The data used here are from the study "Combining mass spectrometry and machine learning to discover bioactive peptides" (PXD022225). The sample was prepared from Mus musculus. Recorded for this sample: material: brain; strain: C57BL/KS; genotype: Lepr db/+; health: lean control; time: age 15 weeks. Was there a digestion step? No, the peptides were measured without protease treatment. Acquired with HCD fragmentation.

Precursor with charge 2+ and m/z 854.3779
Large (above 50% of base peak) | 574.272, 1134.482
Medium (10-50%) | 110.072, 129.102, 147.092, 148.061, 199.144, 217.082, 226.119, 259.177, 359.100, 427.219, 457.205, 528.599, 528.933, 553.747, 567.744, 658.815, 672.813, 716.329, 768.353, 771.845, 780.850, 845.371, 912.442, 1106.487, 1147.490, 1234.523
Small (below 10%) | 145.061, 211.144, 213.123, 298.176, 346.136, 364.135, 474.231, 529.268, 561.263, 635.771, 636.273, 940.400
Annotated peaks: 148.061 = y1+; 364.135 = y3+; 574.272 = y5+; 768.353 = y7+; 1147.490 = y10+; 1234.523 = y11+; 145.061 = b2+; 346.136 = b4+; 474.231 = b5+; 561.263 = b6+; 940.400 = b9+; 1134.482 = b11+; 567.744 = b11++; 672.813 = b13++; 716.329 = b14++; 780.850 = b15++; 457.205 = b5-NH3+; 771.845 = b15-H2O++; 1106.487 = a11+; 845.371 = prec-H2O++; 211.144 = PL internal; 217.082 = SE internal; 298.176 = PLS internal; 427.219 = PLSE internal; 110.072 = imm. H
First choice: SGSNKSSYEGHPLSEE - confident, 99%
Calculated monoisotopic mass: 1706.7384 Da
Share of listed intensity explained: 68%
Bonds covered: 9 of 15
Residues the ladder does not order: S1-G2, S3-N4, S7-E9, G10-H11, P12-L13